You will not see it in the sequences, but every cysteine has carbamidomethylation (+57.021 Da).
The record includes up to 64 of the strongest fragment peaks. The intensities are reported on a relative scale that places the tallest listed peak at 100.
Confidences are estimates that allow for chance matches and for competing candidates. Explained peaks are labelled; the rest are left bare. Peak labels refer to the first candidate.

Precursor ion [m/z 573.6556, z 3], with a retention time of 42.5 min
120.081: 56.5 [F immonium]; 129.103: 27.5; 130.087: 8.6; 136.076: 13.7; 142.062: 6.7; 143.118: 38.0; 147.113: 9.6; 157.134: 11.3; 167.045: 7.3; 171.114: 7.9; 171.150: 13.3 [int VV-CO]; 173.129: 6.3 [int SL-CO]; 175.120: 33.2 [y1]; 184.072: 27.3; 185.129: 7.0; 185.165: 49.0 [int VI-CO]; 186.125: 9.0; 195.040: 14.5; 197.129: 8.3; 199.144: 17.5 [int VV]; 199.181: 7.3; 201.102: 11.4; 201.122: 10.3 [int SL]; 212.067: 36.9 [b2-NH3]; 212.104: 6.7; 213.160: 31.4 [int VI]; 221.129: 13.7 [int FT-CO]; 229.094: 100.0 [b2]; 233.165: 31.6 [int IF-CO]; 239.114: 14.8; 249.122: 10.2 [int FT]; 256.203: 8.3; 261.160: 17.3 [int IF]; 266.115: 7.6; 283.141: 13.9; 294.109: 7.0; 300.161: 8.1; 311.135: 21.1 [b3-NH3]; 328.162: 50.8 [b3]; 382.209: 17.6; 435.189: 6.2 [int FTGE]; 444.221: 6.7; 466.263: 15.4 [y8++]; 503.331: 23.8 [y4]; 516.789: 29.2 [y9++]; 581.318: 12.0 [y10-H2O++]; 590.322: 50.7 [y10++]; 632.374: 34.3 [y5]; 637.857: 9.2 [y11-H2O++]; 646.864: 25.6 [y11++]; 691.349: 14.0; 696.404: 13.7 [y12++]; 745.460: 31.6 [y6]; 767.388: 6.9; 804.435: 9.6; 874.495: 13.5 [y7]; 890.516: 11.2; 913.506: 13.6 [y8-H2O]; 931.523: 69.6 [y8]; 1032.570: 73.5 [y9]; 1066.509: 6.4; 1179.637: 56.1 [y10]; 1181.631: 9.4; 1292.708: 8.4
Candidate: NNVVIFTGELESLKR
Confidence: high, 99%
Other possibilities: none close
PTMs: none
Molecular formula: C76H127N21O24
Monoisotopic mass: 1717.9363 Da
Intensity explained: 72%

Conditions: Sample organism: Burkholderia sp. H5.7(2011). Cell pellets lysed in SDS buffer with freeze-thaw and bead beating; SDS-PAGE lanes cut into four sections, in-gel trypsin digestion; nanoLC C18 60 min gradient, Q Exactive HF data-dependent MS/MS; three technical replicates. Sample details: strain: SRS-46; genome: SAMN08567954; material: cells; treatment: uranyl nitrate; dose: 1000 µM uranium; time: 1 day; medium: 4 M medium with 0.04% yeast extract. The protease used was trypsin.